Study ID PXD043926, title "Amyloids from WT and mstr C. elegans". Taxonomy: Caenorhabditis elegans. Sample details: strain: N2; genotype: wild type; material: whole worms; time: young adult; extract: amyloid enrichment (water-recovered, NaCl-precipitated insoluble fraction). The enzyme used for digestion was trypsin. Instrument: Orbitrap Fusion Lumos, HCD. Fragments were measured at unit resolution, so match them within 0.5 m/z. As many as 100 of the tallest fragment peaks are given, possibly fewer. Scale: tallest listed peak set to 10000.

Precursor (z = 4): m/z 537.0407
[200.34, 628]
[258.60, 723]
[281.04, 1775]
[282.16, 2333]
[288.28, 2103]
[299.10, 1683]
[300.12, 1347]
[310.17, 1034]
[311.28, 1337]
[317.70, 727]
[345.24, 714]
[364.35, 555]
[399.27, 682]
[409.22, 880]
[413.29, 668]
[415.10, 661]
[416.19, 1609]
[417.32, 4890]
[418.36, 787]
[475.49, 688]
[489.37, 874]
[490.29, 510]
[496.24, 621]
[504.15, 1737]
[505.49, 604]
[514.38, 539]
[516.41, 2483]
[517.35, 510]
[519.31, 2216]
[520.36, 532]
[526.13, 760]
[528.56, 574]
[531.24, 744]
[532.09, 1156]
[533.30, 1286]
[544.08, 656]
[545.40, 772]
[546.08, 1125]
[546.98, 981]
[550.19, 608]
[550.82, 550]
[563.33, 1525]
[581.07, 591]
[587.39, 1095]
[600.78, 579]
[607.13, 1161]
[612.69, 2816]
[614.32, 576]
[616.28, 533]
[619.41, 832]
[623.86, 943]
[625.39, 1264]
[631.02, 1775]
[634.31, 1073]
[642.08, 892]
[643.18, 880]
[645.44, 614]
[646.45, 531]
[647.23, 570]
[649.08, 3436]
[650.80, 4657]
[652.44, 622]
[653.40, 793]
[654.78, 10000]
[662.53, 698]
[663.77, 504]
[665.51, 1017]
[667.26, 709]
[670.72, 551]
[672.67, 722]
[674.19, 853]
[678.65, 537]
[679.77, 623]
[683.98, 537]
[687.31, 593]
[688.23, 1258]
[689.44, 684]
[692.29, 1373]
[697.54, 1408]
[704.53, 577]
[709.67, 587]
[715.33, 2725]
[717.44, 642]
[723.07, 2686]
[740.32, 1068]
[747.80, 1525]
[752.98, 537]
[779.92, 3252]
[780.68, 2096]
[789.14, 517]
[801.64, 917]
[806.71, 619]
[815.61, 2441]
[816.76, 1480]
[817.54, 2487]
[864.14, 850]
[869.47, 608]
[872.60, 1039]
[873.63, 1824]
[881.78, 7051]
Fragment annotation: 288.28 = y2; 417.32 = y3; 516.41 = y4; 587.39 = y5; 607.13 = y11++; 650.80 = y12++; 715.33 = y13++; 881.78 = y16++; 654.78 = y18+++; 717.44 = b7; 723.07 = b14++; 779.92 = b15++; 815.61 = y8 or b16++; 418.36 = y3 M+1; 517.35 = y4 M+1
Putative IDs:
1) AIAKEGFESIRQGGNAVEIR - 0.99
Formula: C92H153N29O30
Theoretical neutral mass: 2144.1338 Da
Mass error: -0.1 ppm
Intensity explained: 35%
Bond coverage: 10 of 19
Source protein: Chaperonin homolog Hsp-60, mitochondrial (hsp-60, P50140)
Organism: Caenorhabditis elegans
Neutral mass: 2144.134 Da